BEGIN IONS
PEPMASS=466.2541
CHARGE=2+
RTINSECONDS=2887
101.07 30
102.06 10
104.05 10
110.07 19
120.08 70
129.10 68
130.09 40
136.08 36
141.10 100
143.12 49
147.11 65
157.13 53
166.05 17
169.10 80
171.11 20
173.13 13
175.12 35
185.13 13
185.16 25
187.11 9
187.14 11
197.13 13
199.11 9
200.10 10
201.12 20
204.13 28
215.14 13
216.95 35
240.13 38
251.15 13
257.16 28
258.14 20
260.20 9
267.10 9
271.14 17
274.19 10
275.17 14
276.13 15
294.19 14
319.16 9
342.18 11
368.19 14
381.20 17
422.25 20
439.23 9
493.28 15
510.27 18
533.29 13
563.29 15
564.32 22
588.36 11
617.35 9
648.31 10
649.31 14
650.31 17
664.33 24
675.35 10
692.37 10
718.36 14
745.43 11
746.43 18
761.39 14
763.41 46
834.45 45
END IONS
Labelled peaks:
ion	m/z
a2	141.10
b2	169.10
imm(F)	120.08
y1-H2O	129.10
y1	147.11
y7	763.41
y8	834.45
y1-NH3	130.09
b3	240.13
imm(Q)	101.07
y2-H2O	257.16
y5	564.32
y2-NH3	258.14
b6	510.27
internal AAQ	271.14
internal FQ	276.13
b4	368.19
y2	275.17
internal AAQA	342.18
y6-NH3	675.35
internal AQ	200.10
y6	692.37
b5	439.23
Peptide call: PAAQAAFQK
Conf.: 0.99
Modified residues: none
Elemental formula: C42H66N12O12
Monoisotopic mass: 930.4923 Da
Mass error: +1.4 ppm
Explained intensity: 52%
Backbone bonds with an ion: 8 of 8
Precursor neutral mass: 930.494 Da
Peptide ends: one end was not made by the enzyme
Order not shown by the fragments: none

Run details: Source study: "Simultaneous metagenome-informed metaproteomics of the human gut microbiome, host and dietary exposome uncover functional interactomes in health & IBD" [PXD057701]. Species in the dataset: Homo sapiens and Mus musculus. Peptides were generated by digestion with trypsin. Note that fragmentation was by HCD.